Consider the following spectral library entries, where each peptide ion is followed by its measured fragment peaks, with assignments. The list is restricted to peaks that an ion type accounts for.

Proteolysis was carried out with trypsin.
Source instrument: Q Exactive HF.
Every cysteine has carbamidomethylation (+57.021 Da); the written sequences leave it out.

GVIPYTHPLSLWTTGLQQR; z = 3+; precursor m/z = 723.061
157.096 (I=17.7) b2
159.091 (I=49.6) W immonium
175.118 (I=12.2) y1
233.128 (I=9.3) internal PY-CO
239.113 (I=8.6) internal TH
261.124 (I=13.4) internal PY
270.181 (I=11.4) b3
286.151 (I=8.5) y2-NH3
303.176 (I=9.7) y2
362.167 (I=10.1) internal PYT
499.229 (I=50.1) internal PYTH
544.317 (I=14.6) y4
601.340 (I=56.0) y5
702.384 (I=51.0) y6
803.436 (I=61.6) y7
940.993 (I=15.7) y16-NH3++
949.499 (I=31.1) y16++
989.517 (I=12.3) y8
1047.557 (I=11.5) b10-H2O
1399.773 (I=100.0) y12
Chance of being right: 99%

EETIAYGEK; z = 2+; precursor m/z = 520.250
258.144 (I=10.5) y2-H2O
333.175 (I=45.8) y3
342.130 (I=15.3) b3-H2O
496.240 (I=47.2) y4
567.278 (I=100.0) y5
680.361 (I=18.8) y6
Chance of being right: 99%

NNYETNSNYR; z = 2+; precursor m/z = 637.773
175.119 (I=13.6) y1
212.066 (I=37.7) b2-NH3
229.093 (I=64.0) b2
250.118 (I=9.1) internal NY-CO
278.113 (I=7.2) internal NY
338.184 (I=11.6) y2
375.128 (I=36.4) b3-NH3
392.155 (I=22.1) b3
539.260 (I=23.0) y4
653.297 (I=31.6) y5
737.320 (I=11.2) y6-NH3
754.347 (I=96.6) y6
865.373 (I=11.8) y7-H2O
883.388 (I=100.0) y7
1046.455 (I=67.1) y8
Chance of being right: 99%

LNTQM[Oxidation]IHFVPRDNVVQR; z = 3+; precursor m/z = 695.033
175.119 (I=39.6) y1
200.140 (I=7.8) a2
211.107 (I=13.1) b2-NH3
212.105 (I=6.4) internal TQ-H2O
216.098 (I=10.1) internal NT
228.134 (I=58.0) b2
230.113 (I=9.7) internal TQ
311.171 (I=14.3) b3-H2O
329.182 (I=8.9) b3
492.271 (I=32.6) y8++
541.806 (I=33.8) y9++
683.869 (I=76.1) y11++
684.370 (I=100.0) y11++ iso1
740.412 (I=59.6) y12++
896.477 (I=58.6) y15-CH4SO++
928.482 (I=29.3) y15++
966.515 (I=29.9) y8-NH3
Chance of being right: 99%

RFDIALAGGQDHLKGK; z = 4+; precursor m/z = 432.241
157.133 (I=17.4) internal IA-CO
185.128 (I=3.6) internal IA
186.123 (I=6.8) y2-H2O
204.134 (I=26.5) y2
243.110 (I=4.1) internal GGQ
253.093 (I=7.1) internal DH
332.227 (I=22.5) y3
402.179 (I=6.5) b3-NH3
419.202 (I=100.0) b3
445.311 (I=5.8) y4
461.249 (I=7.2) y9-H2O++
461.743 (I=6.2) y9-NH3++
470.253 (I=22.9) y9++
505.773 (I=24.4) y10++
532.286 (I=84.9) b4
575.327 (I=23.7) a5
582.373 (I=8.0) y5
603.323 (I=91.3) b5
688.413 (I=6.3) a6
716.408 (I=15.6) b6
Chance of being right: 99%